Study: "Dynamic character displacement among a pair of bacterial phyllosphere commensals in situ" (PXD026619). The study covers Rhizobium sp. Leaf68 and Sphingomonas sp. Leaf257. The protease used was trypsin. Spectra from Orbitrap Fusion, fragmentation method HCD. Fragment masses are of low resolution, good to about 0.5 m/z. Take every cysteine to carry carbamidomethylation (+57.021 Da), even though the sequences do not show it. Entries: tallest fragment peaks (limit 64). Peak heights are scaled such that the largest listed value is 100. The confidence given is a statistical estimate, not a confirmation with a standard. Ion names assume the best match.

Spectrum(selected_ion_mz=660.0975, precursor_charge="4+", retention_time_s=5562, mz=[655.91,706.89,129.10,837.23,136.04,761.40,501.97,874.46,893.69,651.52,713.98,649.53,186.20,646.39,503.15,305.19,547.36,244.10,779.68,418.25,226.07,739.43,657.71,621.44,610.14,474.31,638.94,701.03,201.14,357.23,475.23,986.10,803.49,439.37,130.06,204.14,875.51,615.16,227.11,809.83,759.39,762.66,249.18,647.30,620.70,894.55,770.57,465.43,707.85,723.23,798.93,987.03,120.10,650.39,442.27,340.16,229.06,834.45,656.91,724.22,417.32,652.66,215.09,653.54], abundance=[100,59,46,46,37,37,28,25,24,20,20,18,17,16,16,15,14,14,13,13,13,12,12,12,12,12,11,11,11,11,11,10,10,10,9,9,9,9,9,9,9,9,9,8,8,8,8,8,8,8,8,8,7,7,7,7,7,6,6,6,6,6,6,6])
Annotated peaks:
204.14,y2 +GK
305.19,y3 +T
418.25,y4 +L
547.36,y5 +E
646.39,y6 +V
759.39,y7 +L
874.46,y8 +D
501.97,y9++ +K
610.14,y11++ +TD
723.23,y13++ +EP
779.68,y14++ +L
893.69,y16++ +ID
638.94,y17+++ +K
986.10,y18++ +G
706.89,y19+++ +F
798.93,y21+++ +LY
244.10,b2 +QD
357.23,b3 +L
129.10,y1-H2O
649.53,y12-H2O++
713.98,y13-H2O++
770.57,y14-H2O++
226.07,b2-H2O
340.16,b3-NH3
834.45,b7-H2O
837.23,y15++ or y22+++
655.91,p-H2O++++
120.10,F immonium
136.04,Y immonium
647.30,y6 isotope
875.51,y8 isotope
Hits:
  QDLYFGKIDLEPTDKDLVELTGK - 99%
Mods: none
Chemical formula: C119H189N27O40
Monoisotopic mass: 2636.3585 Da
Share of listed intensity explained: 65%
Bond coverage: 17 of 22
Protein: TonB-dependent receptor (N4G62_12820, A0ABU5LSJ4)
Protein positions: 372-394
Observed mass: 2636.361 Da